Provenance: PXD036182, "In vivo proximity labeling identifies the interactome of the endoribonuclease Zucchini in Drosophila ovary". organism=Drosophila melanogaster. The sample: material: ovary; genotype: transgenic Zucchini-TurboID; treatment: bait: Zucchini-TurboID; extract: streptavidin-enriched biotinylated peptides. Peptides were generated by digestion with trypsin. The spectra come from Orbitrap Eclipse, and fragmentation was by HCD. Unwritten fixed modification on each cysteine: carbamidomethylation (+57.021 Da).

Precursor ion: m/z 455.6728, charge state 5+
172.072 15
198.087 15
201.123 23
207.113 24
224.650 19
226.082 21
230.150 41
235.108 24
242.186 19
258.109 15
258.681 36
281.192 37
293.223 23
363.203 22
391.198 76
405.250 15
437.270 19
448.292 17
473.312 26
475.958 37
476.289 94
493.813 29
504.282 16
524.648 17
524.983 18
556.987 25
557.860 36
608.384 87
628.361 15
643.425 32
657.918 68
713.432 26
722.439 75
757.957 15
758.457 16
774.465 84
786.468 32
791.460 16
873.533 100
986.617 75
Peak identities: y5 = 643.425, y6 = 774.465, y7 = 873.533, y7 2+ = 437.270, y8 = 986.617, y8 2+ = 493.813, y9 2+ = 557.860, y10 2+ = 608.384, y11 2+ = 657.918, y12 2+ = 722.439, y13 2+ = 757.957, y14 2+ = 786.468, y14 3+ = 524.648, b2 = 242.186, b3 = 405.250, b4 = 476.289, y12-H2O 2+ = 713.432, a4 = 448.292, internal NG = 172.072, internal VT = 201.123, internal YA-CO = 207.113, internal TK = 230.150, internal YA = 235.108, internal GAE = 258.109, internal KYA = 363.203, y14 3+ isotope = 524.983, y13 2+ isotope = 758.457
First choice: LKYALNGAEVTKIVMQRLVK (0.99)
Molecular formula: C103H180N28O27S
Bonds covered: 13 of 19
Residues whose order the peaks leave open: L1-K2, L5-N6, Q16-K20